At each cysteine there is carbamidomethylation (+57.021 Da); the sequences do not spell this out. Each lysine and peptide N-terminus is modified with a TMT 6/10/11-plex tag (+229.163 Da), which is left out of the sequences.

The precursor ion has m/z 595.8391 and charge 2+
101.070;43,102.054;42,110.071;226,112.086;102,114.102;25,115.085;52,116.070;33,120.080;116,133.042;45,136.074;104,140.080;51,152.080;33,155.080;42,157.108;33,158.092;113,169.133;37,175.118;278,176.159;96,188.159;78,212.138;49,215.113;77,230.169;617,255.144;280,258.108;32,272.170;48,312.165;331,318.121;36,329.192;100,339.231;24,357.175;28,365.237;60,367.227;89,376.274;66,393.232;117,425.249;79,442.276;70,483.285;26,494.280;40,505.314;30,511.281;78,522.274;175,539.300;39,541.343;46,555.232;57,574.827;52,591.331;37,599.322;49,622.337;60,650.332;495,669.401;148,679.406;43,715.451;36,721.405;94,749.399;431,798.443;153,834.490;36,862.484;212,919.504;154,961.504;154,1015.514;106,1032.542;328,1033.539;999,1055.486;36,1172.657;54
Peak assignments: y1 (175.118) | y2 (272.170) | y3 (329.192) | y4 (442.276) | y5 (541.343) | y6 (669.401) | y7 (798.443) | b1 (393.232) | b2 (522.274) | b3 (650.332) | b4 (749.399) | b5 (862.484) | b6 (919.504) | y1-H2O (157.108) | y1-NH3 (158.092) | y2-NH3 (255.144) | y3-NH3 (312.165) | y4-NH3 (425.249) | a1 (365.237) | a2 (494.280) | a3 (622.337) | a4 (721.405) | a5 (834.490) | int GP (155.080) | int EQ (258.108) | int EQV (357.175) | Imm-Q (101.070) | Imm-E (102.054) | Imm-R-NH3 (112.086) | Imm-Y (136.074) | whole tag (230.169)
Peptide: YEQVLGPR - secure, 99%
Formula: C51[13C]4H88N13[15N]O15 | Theoretical neutral mass: 1189.6658 Da | Error: -1.8 ppm | Cleavages seen: 7 of 7 | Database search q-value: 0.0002 | Measured neutral mass: 1189.664 Da

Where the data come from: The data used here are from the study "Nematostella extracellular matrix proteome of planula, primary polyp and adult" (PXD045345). The specimen is from Nematostella vectensis. Sample details: material: decellularized mesoglea (extracellular matrix). Digestion: trypsin. Run on Q Exactive.